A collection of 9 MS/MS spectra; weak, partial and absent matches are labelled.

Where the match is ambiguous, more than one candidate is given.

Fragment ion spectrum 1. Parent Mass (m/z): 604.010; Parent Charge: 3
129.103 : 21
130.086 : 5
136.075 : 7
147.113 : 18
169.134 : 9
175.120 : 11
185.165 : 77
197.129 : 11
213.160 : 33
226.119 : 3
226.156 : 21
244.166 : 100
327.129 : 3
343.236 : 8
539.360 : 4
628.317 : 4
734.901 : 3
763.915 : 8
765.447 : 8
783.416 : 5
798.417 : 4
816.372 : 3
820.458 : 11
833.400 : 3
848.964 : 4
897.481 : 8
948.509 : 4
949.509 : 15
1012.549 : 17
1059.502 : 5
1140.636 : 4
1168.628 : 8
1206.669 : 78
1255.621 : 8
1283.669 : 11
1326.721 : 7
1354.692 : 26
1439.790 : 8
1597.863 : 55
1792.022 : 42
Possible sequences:
* LVADGTIKPQPEPVVPK and a sodium ion in place of a proton (+21.982 Da), position not fixed by the fragments, probable
Peak annotations:
129.103 : 21 y1-18
130.086 : 5 y1-17
136.075 : 7 unknown
147.113 : 18 y1
169.134 : 9 PV-28 internal
175.120 : 11 unknown
185.165 : 77 a2
197.129 : 11 PV internal
213.160 : 33 b2
226.119 : 3 PQ internal
226.156 : 21 y2-18
244.166 : 100 y2
327.129 : 3 unknown
343.236 : 8 y3
539.360 : 4 y5
628.317 : 4 unknown
734.901 : 3 unknown
763.915 : 8 y14(2+)
765.447 : 8 unknown
783.416 : 5 unknown
798.417 : 4 unknown
816.372 : 3 unknown
820.458 : 11 unknown
833.400 : 3 unknown
848.964 : 4 y16(2+)
897.481 : 8 y8-18
948.509 : 4 unknown
949.509 : 15 unknown
1012.549 : 17 y9
1059.502 : 5 unknown
1140.636 : 4 y10
1168.628 : 8 unknown
1206.669 : 78 unknown
1255.621 : 8 unknown
1283.669 : 11 unknown
1326.721 : 7 unknown
1354.692 : 26 unknown
1439.790 : 8 unknown
1597.863 : 55 y15
1792.022 : 42 unknown

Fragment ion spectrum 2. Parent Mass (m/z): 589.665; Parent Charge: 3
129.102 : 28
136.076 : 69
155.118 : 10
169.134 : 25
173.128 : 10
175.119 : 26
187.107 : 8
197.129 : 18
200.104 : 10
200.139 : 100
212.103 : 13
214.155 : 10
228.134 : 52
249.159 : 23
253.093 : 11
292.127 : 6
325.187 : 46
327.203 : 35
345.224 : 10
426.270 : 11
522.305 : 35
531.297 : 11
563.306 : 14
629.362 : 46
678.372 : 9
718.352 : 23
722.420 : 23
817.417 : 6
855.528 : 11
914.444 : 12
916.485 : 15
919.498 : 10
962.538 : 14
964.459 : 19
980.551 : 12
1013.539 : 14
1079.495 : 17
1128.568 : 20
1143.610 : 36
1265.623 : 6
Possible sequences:
* [Carbamidomethyl]-AVVVKPNQSYPVQALP, outside chance
Peak annotations:
129.102 : 28 unknown
136.076 : 69 immonium Y
155.118 : 10 unknown
169.134 : 25 unknown
173.128 : 10 unknown
175.119 : 26 unknown
187.107 : 8 unknown
197.129 : 18 unknown
200.104 : 10 unknown
200.139 : 100 a2
212.103 : 13 unknown
214.155 : 10 unknown
228.134 : 52 b2
249.159 : 23 unknown
253.093 : 11 unknown
292.127 : 6 unknown
325.187 : 46 PVQ internal
327.203 : 35 b3
345.224 : 10 unknown
426.270 : 11 b4
522.305 : 35 unknown
531.297 : 11 unknown
563.306 : 14 b10-18(2+)
629.362 : 46 unknown
678.372 : 9 unknown
718.352 : 23 unknown
722.420 : 23 unknown
817.417 : 6 unknown
855.528 : 11 unknown
914.444 : 12 unknown
916.485 : 15 unknown
919.498 : 10 unknown
962.538 : 14 b9-18
964.459 : 19 unknown
980.551 : 12 b9
1013.539 : 14 unknown
1079.495 : 17 unknown
1128.568 : 20 unknown
1143.610 : 36 b10
1265.623 : 6 unknown

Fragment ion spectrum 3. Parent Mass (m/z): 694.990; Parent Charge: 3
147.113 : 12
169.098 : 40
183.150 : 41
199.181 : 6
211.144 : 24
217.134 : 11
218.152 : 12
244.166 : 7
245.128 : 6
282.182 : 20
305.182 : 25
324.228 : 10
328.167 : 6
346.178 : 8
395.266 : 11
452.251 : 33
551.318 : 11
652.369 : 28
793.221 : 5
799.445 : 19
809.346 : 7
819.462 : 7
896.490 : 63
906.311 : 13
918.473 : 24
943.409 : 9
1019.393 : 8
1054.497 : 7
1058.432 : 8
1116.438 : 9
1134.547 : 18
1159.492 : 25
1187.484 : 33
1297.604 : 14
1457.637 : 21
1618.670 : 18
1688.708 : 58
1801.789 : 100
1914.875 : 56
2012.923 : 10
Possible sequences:
* APILAC[Carbamidomethyl]C[Carbamidomethyl]YSEPFTVFSAK with a sodium ion in place of a proton (+21.982 Da); the site is not settled, probable
Peak annotations:
147.113 : 12 y1
169.098 : 40 b2
183.150 : 41 PI-28 internal
199.181 : 6 unknown
211.144 : 24 PI internal
217.134 : 11 PF-28 internal
218.152 : 12 y2
244.166 : 7 unknown
245.128 : 6 PF internal
282.182 : 20 b3
305.182 : 25 y3
324.228 : 10 PIL internal
328.167 : 6 PFT-18 internal
346.178 : 8 PFT internal
395.266 : 11 b4
452.251 : 33 y4
551.318 : 11 y5
652.369 : 28 y6
793.221 : 5 unknown
799.445 : 19 unknown
809.346 : 7 y13(2+)
819.462 : 7 unknown
896.490 : 63 y8
906.311 : 13 unknown
918.473 : 24 unknown
943.409 : 9 unknown
1019.393 : 8 unknown
1054.497 : 7 unknown
1058.432 : 8 unknown
1116.438 : 9 unknown
1134.547 : 18 y10
1159.492 : 25 a10
1187.484 : 33 b10
1297.604 : 14 y11
1457.637 : 21 y12
1618.670 : 18 unknown
1688.708 : 58 y14
1801.789 : 100 y15
1914.875 : 56 y16
2012.923 : 10 unknown

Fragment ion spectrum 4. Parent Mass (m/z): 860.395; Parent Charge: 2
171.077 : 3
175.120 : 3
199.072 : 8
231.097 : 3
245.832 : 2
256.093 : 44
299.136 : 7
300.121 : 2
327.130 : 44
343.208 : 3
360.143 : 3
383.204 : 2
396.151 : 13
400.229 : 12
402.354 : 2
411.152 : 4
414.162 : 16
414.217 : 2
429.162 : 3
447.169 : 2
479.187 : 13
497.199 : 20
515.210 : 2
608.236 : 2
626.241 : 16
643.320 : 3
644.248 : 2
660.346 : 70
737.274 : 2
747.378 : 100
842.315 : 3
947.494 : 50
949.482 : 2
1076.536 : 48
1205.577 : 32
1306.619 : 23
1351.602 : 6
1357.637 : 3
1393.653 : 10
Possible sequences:
* TN[Ammonia-loss]GASTEESISPYGPAR, favoured
Peak annotations:
171.077 : 3 a2
175.120 : 3 y1
199.072 : 8 b2
231.097 : 3 TE internal
245.832 : 2 unknown
256.093 : 44 b3
299.136 : 7 a4
300.121 : 2 unknown
327.130 : 44 b4
343.208 : 3 y3
360.143 : 3 TEE internal
383.204 : 2 y4-17
396.151 : 13 b5-18
400.229 : 12 y4
402.354 : 2 unknown
411.152 : 4 unknown
414.162 : 16 b5
414.217 : 2 unknown
429.162 : 3 unknown
447.169 : 2 STEE internal
479.187 : 13 unknown
497.199 : 20 b6-18
515.210 : 2 b6
608.236 : 2 unknown
626.241 : 16 b7-18
643.320 : 3 y6-17
644.248 : 2 b7
660.346 : 70 y6
737.274 : 2 unknown
747.378 : 100 y7
842.315 : 3 b9-18
947.494 : 50 y9
949.482 : 2 unknown
1076.536 : 48 y10
1205.577 : 32 y11
1306.619 : 23 y12
1351.602 : 6 unknown
1357.637 : 3 unknown
1393.653 : 10 y13

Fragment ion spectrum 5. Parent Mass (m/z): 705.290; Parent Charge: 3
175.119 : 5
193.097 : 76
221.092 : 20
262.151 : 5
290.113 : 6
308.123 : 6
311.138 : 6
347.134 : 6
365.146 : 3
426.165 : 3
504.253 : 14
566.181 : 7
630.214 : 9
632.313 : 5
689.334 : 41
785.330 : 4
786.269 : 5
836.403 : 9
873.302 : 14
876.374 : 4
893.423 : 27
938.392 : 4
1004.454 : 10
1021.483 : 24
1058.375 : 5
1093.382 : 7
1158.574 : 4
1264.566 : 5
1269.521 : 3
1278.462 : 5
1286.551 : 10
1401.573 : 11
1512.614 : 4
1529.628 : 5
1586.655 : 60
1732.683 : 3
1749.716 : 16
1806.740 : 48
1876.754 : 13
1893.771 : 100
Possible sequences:
* GYSGYGQDQDQGFGQNQSR plus a sodium ion in place of a proton (+21.982 Da), site not determined, probable
Peak annotations:
175.119 : 5 y1
193.097 : 76 a2
221.092 : 20 b2
262.151 : 5 y2
290.113 : 6 b3-18
308.123 : 6 b3
311.138 : 6 unknown
347.134 : 6 b4-18
365.146 : 3 b4
426.165 : 3 unknown
504.253 : 14 y4
566.181 : 7 unknown
630.214 : 9 unknown
632.313 : 5 y5
689.334 : 41 y6
785.330 : 4 unknown
786.269 : 5 unknown
836.403 : 9 y7
873.302 : 14 unknown
876.374 : 4 unknown
893.423 : 27 y8
938.392 : 4 y17-18(2+)
1004.454 : 10 y9-17
1021.483 : 24 y9
1058.375 : 5 unknown
1093.382 : 7 b10
1158.574 : 4 unknown
1264.566 : 5 y11
1269.521 : 3 unknown
1278.462 : 5 b12
1286.551 : 10 unknown
1401.573 : 11 y12
1512.614 : 4 y13-17
1529.628 : 5 y13
1586.655 : 60 y14
1732.683 : 3 y15-17
1749.716 : 16 y15
1806.740 : 48 y16
1876.754 : 13 y17-17
1893.771 : 100 y17

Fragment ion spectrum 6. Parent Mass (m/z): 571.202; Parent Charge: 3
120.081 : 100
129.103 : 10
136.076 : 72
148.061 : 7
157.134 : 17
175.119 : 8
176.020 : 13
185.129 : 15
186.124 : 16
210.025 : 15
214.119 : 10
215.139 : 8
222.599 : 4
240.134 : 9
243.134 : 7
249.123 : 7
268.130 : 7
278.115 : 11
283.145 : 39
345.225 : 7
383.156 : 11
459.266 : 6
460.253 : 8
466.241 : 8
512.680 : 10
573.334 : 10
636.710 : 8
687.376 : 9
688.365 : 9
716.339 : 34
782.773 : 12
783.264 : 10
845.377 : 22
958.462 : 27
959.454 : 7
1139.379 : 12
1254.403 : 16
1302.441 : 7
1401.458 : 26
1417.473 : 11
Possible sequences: unassigned

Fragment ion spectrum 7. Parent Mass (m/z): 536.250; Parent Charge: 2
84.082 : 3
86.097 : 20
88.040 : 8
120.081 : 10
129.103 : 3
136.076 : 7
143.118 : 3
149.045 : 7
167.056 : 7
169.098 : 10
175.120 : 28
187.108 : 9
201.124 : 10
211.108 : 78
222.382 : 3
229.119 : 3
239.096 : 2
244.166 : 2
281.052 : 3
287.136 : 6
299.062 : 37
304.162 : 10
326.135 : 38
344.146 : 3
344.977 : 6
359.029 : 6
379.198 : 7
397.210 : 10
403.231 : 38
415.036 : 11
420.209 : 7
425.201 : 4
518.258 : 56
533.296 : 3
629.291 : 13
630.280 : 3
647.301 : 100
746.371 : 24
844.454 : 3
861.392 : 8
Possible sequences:
* LN[Ammonia-loss]DVEDVER, favoured
Peak annotations:
84.082 : 3 unknown
86.097 : 20 immonium L/I
88.040 : 8 immonium D
120.081 : 10 unknown
129.103 : 3 unknown
136.076 : 7 unknown
143.118 : 3 unknown
149.045 : 7 unknown
167.056 : 7 unknown
169.098 : 10 unknown
175.120 : 28 y1
187.108 : 9 unknown
201.124 : 10 VE-28 internal
211.108 : 78 b2
222.382 : 3 unknown
229.119 : 3 VE internal
239.096 : 2 unknown
244.166 : 2 unknown
281.052 : 3 unknown
287.136 : 6 y2-17
299.062 : 37 unknown
304.162 : 10 y2
326.135 : 38 b3
344.146 : 3 DVE internal
344.977 : 6 unknown
359.029 : 6 unknown
379.198 : 7 unknown
397.210 : 10 a4
403.231 : 38 y3
415.036 : 11 unknown
420.209 : 7 unknown
425.201 : 4 b4
518.258 : 56 y4
533.296 : 3 unknown
629.291 : 13 y5-18
630.280 : 3 y5-17
647.301 : 100 y5
746.371 : 24 y6
844.454 : 3 unknown
861.392 : 8 y7

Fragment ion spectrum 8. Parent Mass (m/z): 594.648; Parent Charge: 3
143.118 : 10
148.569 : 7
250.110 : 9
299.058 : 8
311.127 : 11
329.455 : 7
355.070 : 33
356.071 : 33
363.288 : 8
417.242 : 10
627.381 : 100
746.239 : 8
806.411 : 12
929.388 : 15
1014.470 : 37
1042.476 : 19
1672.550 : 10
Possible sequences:
* AVDDYIETLIPLLER with a sodium ion in place of a proton (+21.982 Da) (unlocalised), uncertain
Peak annotations:
143.118 : 10 a2
148.569 : 7 unknown
250.110 : 9 unknown
299.058 : 8 unknown
311.127 : 11 unknown
329.455 : 7 unknown
355.070 : 33 unknown
356.071 : 33 unknown
363.288 : 8 unknown
417.242 : 10 y3
627.381 : 100 y5
746.239 : 8 unknown
806.411 : 12 y13(2+)
929.388 : 15 b8
1014.470 : 37 a9
1042.476 : 19 b9
1672.550 : 10 unknown

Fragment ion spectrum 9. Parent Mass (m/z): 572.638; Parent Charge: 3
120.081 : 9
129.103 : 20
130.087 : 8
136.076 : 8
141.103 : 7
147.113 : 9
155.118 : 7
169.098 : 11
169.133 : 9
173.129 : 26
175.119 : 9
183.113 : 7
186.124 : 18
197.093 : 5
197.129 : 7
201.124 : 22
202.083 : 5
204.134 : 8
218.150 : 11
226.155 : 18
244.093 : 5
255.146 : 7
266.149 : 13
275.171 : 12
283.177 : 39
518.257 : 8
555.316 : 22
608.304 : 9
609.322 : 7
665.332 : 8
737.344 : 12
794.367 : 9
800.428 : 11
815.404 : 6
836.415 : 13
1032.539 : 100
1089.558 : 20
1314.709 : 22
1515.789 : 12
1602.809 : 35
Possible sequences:
* LSSNPK[Carbamidomethyl]PVVEFNEAK, favoured
Peak annotations:
120.081 : 9 immonium F
129.103 : 20 y1-18
130.087 : 8 y1-17
136.076 : 8 unknown
141.103 : 7 unknown
147.113 : 9 y1
155.118 : 7 unknown
169.098 : 11 unknown
169.133 : 9 PV-28 internal
173.129 : 26 a2
175.119 : 9 unknown
183.113 : 7 b2-18
186.124 : 18 unknown
197.093 : 5 unknown
197.129 : 7 PV internal
201.124 : 22 b2
202.083 : 5 SN internal
204.134 : 8 unknown
218.150 : 11 y2
226.155 : 18 unknown
244.093 : 5 NE internal
255.146 : 7 unknown
266.149 : 13 unknown
275.171 : 12 unknown
283.177 : 39 PK[Carbamidomethyl] internal
518.257 : 8 unknown
555.316 : 22 unknown
608.304 : 9 y5
609.322 : 7 unknown
665.332 : 8 unknown
737.344 : 12 y6
794.367 : 9 unknown
800.428 : 11 unknown
815.404 : 6 unknown
836.415 : 13 y7
1032.539 : 100 y9
1089.558 : 20 unknown
1314.709 : 22 y11
1515.789 : 12 y13
1602.809 : 35 y14

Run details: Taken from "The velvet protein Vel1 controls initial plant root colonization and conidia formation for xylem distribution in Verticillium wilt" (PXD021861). Taxon: Verticillium dahliae JR2. Proteins were digested with trypsin. MS/MS acquired on Q Exactive HF. Fragments with a clear isotope pattern were recalculated as singly charged ions.